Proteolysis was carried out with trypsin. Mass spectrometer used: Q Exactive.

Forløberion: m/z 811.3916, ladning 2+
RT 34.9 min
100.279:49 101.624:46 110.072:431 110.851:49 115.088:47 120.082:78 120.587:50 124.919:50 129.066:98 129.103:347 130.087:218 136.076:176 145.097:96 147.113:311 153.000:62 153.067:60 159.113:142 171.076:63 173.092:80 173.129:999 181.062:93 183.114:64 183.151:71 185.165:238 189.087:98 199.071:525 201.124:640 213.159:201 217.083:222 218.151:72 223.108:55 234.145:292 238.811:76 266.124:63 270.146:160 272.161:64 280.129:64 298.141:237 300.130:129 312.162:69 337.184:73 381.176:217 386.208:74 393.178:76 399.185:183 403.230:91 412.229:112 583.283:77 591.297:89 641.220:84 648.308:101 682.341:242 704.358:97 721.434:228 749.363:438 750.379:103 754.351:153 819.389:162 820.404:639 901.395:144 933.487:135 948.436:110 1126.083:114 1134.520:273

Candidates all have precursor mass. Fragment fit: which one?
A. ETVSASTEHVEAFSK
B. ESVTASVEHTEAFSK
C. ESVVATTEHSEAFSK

Chosen: B (ESVTASVEHTEAFSK). Compare the matched b and y ions: 3 for A, 6 for B and 3 for C.

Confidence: secure
Explained peaks: 147.113 [y1]; 234.145 [y2]; 682.341 [y6]; 819.389 [y7]; 948.436 [y8]; 217.083 [b2]; 129.103 [y1-H2O]; 130.087 [y1-NH3]; 199.071 [b2-H2O]; 298.141 [b3-H2O]; 399.185 [b4-H2O]; 189.087 [a2]; 110.072 [imm H]; 120.082 [imm F]
Probable second peptide in the scan: SIAGGNSTLATGGMNAAK [z=2] - 201.124 [b2]; 218.151 [y2]; 272.161 [b3]; 403.230 [y4]; 591.297 [y6]; 749.363 [y8]; 820.404 [y9]; 933.487 [y10]